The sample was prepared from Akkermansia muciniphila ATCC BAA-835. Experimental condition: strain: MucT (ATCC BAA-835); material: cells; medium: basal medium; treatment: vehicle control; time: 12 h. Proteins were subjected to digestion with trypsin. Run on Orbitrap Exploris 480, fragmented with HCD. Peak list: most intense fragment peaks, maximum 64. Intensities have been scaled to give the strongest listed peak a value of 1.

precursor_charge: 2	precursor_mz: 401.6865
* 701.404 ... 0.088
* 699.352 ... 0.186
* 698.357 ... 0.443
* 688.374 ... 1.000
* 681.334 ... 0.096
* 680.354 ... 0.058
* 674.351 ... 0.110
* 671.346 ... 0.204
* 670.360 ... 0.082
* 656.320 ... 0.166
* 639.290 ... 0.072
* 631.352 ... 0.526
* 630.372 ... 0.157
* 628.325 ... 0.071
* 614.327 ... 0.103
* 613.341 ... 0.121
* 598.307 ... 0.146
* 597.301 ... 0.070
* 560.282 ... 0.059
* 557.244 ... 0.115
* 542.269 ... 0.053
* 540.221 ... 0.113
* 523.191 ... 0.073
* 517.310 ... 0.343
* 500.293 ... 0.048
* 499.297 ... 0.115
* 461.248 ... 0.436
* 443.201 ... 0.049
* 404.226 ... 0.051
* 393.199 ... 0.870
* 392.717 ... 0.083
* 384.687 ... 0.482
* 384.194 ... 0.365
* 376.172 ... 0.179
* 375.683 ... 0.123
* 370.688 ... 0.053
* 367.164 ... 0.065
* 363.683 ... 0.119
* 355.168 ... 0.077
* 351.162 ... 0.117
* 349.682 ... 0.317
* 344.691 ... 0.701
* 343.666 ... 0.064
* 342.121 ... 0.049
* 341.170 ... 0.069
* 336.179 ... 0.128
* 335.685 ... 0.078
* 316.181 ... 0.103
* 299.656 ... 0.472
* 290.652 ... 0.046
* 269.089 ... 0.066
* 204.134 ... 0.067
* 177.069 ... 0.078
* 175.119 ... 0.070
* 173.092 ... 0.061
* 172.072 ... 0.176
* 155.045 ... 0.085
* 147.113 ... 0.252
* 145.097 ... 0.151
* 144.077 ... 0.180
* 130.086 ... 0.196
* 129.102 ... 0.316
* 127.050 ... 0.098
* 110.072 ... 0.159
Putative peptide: TCHGTGAR (90%)
PTMs: none
Formula: C30H51N13O11S
Calculated monoisotopic mass: 801.3552 Da
Precursor error: +4.1 ppm
Explained intensity: 14%
Organism: Akkermansia muciniphila
Fragment ions:
* 701.404 ... 0.088 [unassigned]
* 699.352 ... 0.186 [unassigned]
* 698.357 ... 0.443 [unassigned]
* 688.374 ... 1.000 [unassigned]
* 681.334 ... 0.096 [unassigned]
* 680.354 ... 0.058 [unassigned]
* 674.351 ... 0.110 [unassigned]
* 671.346 ... 0.204 [unassigned]
* 670.360 ... 0.082 [unassigned]
* 656.320 ... 0.166 [unassigned]
* 639.290 ... 0.072 [unassigned]
* 631.352 ... 0.526 [unassigned]
* 630.372 ... 0.157 [unassigned]
* 628.325 ... 0.071 [unassigned]
* 614.327 ... 0.103 [unassigned]
* 613.341 ... 0.121 [unassigned]
* 598.307 ... 0.146 [y6]
* 597.301 ... 0.070 [unassigned]
* 560.282 ... 0.059 [unassigned]
* 557.244 ... 0.115 [unassigned]
* 542.269 ... 0.053 [unassigned]
* 540.221 ... 0.113 [unassigned]
* 523.191 ... 0.073 [unassigned]
* 517.310 ... 0.343 [unassigned]
* 500.293 ... 0.048 [unassigned]
* 499.297 ... 0.115 [unassigned]
* 461.248 ... 0.436 [y5]
* 443.201 ... 0.049 [unassigned]
* 404.226 ... 0.051 [y4]
* 393.199 ... 0.870 [unassigned]
* 392.717 ... 0.083 [unassigned]
* 384.687 ... 0.482 [unassigned]
* 384.194 ... 0.365 [unassigned]
* 376.172 ... 0.179 [unassigned]
* 375.683 ... 0.123 [unassigned]
* 370.688 ... 0.053 [unassigned]
* 367.164 ... 0.065 [unassigned]
* 363.683 ... 0.119 [unassigned]
* 355.168 ... 0.077 [unassigned]
* 351.162 ... 0.117 [y7++]
* 349.682 ... 0.317 [unassigned]
* 344.691 ... 0.701 [unassigned]
* 343.666 ... 0.064 [unassigned]
* 342.121 ... 0.049 [b3]
* 341.170 ... 0.069 [unassigned]
* 336.179 ... 0.128 [unassigned]
* 335.685 ... 0.078 [unassigned]
* 316.181 ... 0.103 [unassigned]
* 299.656 ... 0.472 [y6++]
* 290.652 ... 0.046 [y6-H2O++]
* 269.089 ... 0.066 [unassigned]
* 204.134 ... 0.067 [unassigned]
* 177.069 ... 0.078 [a2]
* 175.119 ... 0.070 [y1]
* 173.092 ... 0.061 [unassigned]
* 172.072 ... 0.176 [unassigned]
* 155.045 ... 0.085 [unassigned]
* 147.113 ... 0.252 [unassigned]
* 145.097 ... 0.151 [unassigned]
* 144.077 ... 0.180 [unassigned]
* 130.086 ... 0.196 [unassigned]
* 129.102 ... 0.316 [unassigned]
* 127.050 ... 0.098 [unassigned]
* 110.072 ... 0.159 [imm(H)]
Another precursor seems to contribute: NGNDRVK (2+), giving 147.113 y1, 172.072 b2, 517.310 y4, 557.244 b5, 631.352 y5, 688.374 y6